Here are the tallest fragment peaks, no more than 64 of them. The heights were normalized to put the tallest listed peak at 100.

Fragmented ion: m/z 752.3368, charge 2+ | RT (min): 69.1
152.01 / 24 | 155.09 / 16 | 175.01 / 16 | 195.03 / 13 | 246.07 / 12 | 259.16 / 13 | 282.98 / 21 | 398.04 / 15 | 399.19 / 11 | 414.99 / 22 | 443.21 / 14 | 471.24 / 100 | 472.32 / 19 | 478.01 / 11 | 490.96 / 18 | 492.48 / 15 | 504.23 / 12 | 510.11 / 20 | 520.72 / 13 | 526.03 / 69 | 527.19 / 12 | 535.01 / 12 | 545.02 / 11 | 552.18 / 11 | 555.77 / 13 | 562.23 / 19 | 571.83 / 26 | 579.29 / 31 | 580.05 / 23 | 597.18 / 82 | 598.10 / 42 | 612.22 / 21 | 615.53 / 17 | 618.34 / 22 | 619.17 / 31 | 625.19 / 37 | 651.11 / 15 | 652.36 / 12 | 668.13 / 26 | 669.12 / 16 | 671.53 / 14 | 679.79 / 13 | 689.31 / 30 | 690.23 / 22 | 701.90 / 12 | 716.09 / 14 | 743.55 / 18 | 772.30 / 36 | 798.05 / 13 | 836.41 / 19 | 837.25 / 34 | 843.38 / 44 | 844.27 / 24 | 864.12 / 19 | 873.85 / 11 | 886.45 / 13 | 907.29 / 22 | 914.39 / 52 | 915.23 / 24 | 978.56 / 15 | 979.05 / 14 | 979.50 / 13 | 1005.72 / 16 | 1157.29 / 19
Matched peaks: 175.01 is y1, 246.07 is y2, 471.24 is y5, 618.34 is y6, 689.31 is y7, 836.41 is y8, 907.29 is y9, 978.56 is y10, 282.98 is b3, 398.04 is b4, 526.03 is b5, 597.18 is b6, 668.13 is b7, 886.45 is b9, 152.01 is b2-NH3, 579.29 is b6-H2O, 651.11 is b7-NH3, 743.55 is prec-H2O++, 472.32 is y5 iso1, 527.19 is b5 iso1, 598.10 is b6 iso1
Best match: [Gln->pyro-Glu]-QGNDQAAFAM[Oxidation]PAGAR (confident, 99%)
Monoisotopic mass: 1502.6572 Da
Error: +1.2 ppm
Matched intensity: 43%
Bond coverage: 10 of 14
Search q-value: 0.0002
Protein: Carbamoyl dehydratase HypE (hypE, P31905)
Residues: 50-64

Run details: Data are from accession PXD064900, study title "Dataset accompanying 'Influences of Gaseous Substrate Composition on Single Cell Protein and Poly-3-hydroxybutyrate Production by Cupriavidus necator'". Source organism: Cupriavidus necator H16. Experimental condition: strain: H16 (ATCC 17699); material: cell pellet; medium: defined minimal medium DSM 55 modified. The enzyme used for digestion was trypsin. Acquired on Orbitrap Fusion Lumos. Fragment tolerance: 0.5 m/z.